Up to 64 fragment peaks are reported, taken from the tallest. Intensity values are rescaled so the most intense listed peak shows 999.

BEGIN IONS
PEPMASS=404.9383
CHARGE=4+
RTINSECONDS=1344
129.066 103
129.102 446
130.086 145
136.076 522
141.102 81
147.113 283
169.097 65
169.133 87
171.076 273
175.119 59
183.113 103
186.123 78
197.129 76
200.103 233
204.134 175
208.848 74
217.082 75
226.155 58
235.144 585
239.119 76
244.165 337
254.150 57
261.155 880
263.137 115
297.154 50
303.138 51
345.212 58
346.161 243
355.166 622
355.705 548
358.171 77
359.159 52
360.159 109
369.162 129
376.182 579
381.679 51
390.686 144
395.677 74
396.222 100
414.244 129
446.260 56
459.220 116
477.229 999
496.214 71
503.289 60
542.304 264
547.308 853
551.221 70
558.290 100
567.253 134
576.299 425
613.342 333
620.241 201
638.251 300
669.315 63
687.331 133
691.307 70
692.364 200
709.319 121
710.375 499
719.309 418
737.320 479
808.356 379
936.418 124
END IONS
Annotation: y1-H2O = 129.102 | y1-NH3 = 130.086 | immonium Y = 136.076 | y1 = 147.113 | b4++ = 239.119 | y3-NH3 = 346.161 | b4 = 477.229 | b5 = 576.299
Ranked matches:
* QHPNVNASYNEDTK (55%)
* QHPNVNASYENDTK (5%)
* anything else (40%)
The order of two neighbouring residues is in doubt.
Likely interfering peptide: VYTTTPK, charge 2, m/z 405.22; its peaks: y2 = 244.165 | b2 = 263.137 | y3 = 345.212 | y4 = 446.260 | y5 = 547.308 | y6 = 710.375

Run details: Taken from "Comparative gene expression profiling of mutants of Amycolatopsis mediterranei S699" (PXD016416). The biological source of the sample is Amycolatopsis mediterranei S699. Proteolysis: trypsin. Which instrument? Q Exactive.